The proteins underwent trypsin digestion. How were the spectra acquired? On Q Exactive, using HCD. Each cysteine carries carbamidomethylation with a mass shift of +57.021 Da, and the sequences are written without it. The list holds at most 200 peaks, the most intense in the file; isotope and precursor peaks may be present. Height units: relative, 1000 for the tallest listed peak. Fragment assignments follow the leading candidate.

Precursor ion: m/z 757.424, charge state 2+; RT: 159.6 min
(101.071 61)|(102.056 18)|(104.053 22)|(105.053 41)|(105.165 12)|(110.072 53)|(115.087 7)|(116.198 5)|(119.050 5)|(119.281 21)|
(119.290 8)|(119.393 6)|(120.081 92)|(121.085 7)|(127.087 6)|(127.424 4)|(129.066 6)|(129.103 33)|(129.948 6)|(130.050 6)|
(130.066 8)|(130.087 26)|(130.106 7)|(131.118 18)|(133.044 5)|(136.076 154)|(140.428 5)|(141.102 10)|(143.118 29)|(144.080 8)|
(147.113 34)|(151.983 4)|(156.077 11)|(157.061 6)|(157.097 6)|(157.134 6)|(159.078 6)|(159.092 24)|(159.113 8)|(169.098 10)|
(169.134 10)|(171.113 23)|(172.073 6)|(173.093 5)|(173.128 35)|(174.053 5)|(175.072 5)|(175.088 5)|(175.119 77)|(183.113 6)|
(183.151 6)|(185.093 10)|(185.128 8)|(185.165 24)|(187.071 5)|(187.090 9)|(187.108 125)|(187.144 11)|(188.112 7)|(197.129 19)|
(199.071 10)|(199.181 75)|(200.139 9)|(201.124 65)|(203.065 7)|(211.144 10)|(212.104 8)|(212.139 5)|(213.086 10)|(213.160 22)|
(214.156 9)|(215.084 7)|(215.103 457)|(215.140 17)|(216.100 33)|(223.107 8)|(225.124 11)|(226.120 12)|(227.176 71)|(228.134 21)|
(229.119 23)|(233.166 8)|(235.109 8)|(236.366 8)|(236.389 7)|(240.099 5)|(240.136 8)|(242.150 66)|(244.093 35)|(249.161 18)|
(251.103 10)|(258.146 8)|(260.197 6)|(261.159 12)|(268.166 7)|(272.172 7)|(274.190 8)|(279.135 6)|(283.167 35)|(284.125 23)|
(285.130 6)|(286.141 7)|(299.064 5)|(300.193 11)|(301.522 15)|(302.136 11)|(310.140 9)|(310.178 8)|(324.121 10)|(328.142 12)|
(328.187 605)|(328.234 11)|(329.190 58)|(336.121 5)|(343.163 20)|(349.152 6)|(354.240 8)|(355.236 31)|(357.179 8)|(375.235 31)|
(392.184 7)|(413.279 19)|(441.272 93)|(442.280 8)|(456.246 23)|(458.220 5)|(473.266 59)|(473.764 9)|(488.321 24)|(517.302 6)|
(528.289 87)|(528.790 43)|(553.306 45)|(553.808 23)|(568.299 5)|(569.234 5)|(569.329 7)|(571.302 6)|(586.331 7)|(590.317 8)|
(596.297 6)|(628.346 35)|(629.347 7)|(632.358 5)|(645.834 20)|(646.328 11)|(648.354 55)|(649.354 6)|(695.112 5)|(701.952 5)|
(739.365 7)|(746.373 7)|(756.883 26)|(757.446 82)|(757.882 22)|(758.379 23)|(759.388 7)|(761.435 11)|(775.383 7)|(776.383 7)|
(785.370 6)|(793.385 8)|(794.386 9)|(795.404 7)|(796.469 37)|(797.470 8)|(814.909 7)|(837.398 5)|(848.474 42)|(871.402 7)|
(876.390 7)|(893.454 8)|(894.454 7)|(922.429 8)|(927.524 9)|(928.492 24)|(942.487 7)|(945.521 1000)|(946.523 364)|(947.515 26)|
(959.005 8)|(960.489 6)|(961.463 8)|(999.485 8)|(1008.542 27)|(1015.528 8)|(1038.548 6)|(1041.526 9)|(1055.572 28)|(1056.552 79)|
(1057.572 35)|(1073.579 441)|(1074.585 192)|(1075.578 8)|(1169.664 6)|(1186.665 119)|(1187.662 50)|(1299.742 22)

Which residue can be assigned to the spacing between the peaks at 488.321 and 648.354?
The separation is 160.033, consistent with cysteine (C) with carbamidomethylation at residue mass 160.031.

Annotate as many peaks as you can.
101.07 = imm(Q) | 133.04 = imm(C(cam)) | 157.10 = int PS-CO | 173.13 = int SL-CO | 175.12 = y1 | 183.11 = int SL-H2O | 185.09 = int PS | 185.17 = int VL-CO | 187.11 = a2 | 187.14 = int LT-CO | 188.11 = a2 isotope | 197.13 = int LT-H2O | 199.18 = int LI-CO | 201.12 = int SL | 213.16 = int VL | 214.16 = int IQ-CO | 215.10 = b2 | 215.14 = int LT | 226.12 = int QP | 227.18 = int LI | 242.15 = int IQ | 274.19 = y2 | 300.19 = a3 | 310.18 = b3-H2O | 328.19 = b3 | 329.19 = b3 isotope | 355.24 = int LIQ | 375.24 = y3 | 413.28 = a4 | 441.27 = b4 | 473.27 = y8++ | 473.76 = y8++ isotope | 488.32 = y4 | 528.29 = y9-H2O++ | 528.79 = y9-H2O++ isotope | 569.33 = b5 | 648.35 = y5 | 649.35 = y5 isotope | 761.44 = y6 | 848.47 = y7 | 928.49 = y8-NH3 | 945.52 = y8 | 946.52 = y8 isotope | 1055.57 = y9-H2O | 1056.55 = y9-NH3 | 1073.58 = y9 | 1074.59 = y9 isotope | 1186.67 = y10 | 1187.66 = y10 isotope | 1299.74 = y11

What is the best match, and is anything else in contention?
DVLIQPSLCLTVR [almost certain]